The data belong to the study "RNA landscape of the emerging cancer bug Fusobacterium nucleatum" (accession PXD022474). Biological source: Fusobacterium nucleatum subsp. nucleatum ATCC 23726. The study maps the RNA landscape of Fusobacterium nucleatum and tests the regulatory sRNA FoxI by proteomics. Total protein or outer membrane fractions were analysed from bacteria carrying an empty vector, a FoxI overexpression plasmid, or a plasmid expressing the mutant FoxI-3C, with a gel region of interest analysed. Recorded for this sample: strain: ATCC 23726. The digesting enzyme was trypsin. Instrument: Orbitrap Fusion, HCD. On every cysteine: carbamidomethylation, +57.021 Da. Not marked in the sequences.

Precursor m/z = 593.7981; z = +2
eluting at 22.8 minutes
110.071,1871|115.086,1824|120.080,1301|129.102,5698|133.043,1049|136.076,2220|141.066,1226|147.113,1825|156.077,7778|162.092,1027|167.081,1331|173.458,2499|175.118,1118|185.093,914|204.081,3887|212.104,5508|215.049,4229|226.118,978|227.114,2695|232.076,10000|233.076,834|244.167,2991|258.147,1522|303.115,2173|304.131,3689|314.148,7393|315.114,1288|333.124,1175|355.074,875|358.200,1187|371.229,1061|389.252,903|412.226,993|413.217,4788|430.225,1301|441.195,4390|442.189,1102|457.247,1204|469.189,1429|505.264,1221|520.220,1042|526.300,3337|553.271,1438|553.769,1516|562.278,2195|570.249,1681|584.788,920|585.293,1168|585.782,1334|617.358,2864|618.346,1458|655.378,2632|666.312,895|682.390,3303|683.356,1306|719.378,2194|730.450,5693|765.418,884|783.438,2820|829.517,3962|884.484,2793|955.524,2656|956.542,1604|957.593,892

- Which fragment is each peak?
  110.07: Imm-H
133.04: Imm-C(cam)
156.08: y1
204.08: a2
227.11: y2
232.08: b2
258.15: int TGV
303.12: b3
314.15: y3
315.11: int CAT-H2O
333.12: int CAT
371.23: int TGVI
413.22: y4
526.30: y5
682.39: y7
783.44: y8
884.48: y9
955.52: y10

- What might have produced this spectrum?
  ACATTGVIVSAH
P(correct): 0.99
Other candidates: nothing close

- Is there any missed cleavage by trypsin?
  None.